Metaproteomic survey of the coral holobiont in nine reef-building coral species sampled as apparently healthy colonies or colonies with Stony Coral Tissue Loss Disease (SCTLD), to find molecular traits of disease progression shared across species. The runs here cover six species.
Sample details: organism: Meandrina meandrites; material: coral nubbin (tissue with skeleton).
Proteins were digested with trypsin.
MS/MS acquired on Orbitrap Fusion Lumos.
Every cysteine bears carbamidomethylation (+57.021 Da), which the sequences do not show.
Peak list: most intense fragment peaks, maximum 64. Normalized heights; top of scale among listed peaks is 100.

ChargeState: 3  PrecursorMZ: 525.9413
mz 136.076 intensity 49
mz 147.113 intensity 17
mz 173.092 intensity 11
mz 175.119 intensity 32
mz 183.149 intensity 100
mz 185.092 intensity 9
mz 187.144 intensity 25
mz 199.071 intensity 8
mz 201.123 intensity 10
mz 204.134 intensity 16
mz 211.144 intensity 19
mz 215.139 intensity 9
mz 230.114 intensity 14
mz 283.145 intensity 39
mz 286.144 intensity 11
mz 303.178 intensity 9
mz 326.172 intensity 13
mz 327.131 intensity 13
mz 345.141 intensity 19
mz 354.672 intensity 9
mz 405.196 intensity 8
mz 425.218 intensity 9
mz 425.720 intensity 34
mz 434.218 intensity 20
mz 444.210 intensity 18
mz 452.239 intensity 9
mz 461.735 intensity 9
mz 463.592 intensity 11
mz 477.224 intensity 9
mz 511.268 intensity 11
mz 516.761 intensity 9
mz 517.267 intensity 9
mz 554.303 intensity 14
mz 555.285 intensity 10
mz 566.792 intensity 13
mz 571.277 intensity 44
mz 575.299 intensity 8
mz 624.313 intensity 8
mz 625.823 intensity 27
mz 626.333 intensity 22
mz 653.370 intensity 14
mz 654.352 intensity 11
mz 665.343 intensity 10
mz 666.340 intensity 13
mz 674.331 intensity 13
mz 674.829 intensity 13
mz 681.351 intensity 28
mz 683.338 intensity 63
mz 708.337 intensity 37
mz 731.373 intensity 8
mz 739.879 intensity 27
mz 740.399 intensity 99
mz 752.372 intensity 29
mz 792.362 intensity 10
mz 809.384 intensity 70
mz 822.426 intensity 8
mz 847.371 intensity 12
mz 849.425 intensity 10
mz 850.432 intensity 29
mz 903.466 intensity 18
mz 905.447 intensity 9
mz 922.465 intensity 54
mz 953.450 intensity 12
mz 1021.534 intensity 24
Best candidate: PIDTQVITHHMQR (confidence 0.99)
Modified residues: none | Cleavages seen: 12 of 12 | Measured neutral mass: 1574.802 Da | Residues the ladder does not order: none
Assignments: 175.119: y1 | 303.178: y2 | 434.218: y3 | 571.277: y4 | 286.144: y4++ | 708.337: y5 | 354.672: y5++ | 809.384: y6 | 405.196: y6++ | 922.465: y7 | 461.735: y7++ | 1021.534: y8 | 511.268: y8++ | 575.299: y9++ | 625.823: y10++ | 683.338: y11++ | 739.879: y12++ | 211.144: b2 | 326.172: b3 | 654.352: b6 | 792.362: y6-NH3 | 905.447: y7-NH3 | 566.792: y9-NH3++ | 674.331: y11-H2O++ | 674.829: y11-NH3++ | 731.373: y12-NH3++ | 183.149: a2 | 187.144: int IT-CO | 215.139: int IT | 230.114: int TQ | 327.131: int DTQ-H2O | 345.141: int DTQ | 444.210: int DTQV